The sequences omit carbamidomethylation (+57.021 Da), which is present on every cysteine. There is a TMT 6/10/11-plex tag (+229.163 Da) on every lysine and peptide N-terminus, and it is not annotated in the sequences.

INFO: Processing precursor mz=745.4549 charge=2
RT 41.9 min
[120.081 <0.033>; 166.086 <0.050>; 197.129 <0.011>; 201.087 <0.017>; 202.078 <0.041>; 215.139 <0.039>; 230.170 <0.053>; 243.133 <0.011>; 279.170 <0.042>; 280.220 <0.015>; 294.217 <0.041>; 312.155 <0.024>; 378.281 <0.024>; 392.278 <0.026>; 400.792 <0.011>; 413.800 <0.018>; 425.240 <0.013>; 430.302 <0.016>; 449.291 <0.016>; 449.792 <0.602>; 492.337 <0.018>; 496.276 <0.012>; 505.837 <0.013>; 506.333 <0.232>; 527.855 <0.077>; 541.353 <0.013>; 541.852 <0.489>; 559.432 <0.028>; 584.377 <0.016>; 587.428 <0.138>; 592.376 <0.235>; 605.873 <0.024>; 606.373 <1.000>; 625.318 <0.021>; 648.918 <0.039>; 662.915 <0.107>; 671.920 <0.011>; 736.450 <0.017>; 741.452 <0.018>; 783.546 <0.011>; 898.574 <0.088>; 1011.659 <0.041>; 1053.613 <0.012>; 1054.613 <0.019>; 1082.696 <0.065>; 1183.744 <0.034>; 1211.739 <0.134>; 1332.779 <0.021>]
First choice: KPVDLAEIF (confident)
Modified residues: only the fixed ones; Theoretical neutral mass: 1488.8958 Da; Error: -0.3 ppm; Backbone bonds with an ion: 7 of 8; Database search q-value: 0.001; Measured neutral mass: 1488.895 Da; Residues the ladder does not order: P2-V3
Fragment ions:
120.081	Imm-F
166.086	y1
197.129	PV internal
201.087	AE internal
215.139	EI-CO internal
230.170	whole tag
243.133	EI internal
279.170	y2
312.155	PVD internal
425.240	PVDL internal
449.792	b4 2+
496.276	PVDLA internal
506.333	b5 2+
541.852	b6 2+
559.432	a1
587.428	b1
606.373	b7 2+
625.318	PVDLAE internal
662.915	b8 2+
736.450	p-H2O 2+
783.546	b3
898.574	b4
1011.659	b5
1082.696	b6
1183.744	a7
1211.739	b7

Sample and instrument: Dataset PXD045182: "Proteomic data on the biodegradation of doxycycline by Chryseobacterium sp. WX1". The material is from Chryseobacterium sp. P567. Sample details: strain: WX1; material: cells; time: 24 h; medium: doxycycline degradation medium. Proteins were subjected to digestion with trypsin. Instrument: Orbitrap Exploris 480; fragmentation: HCD.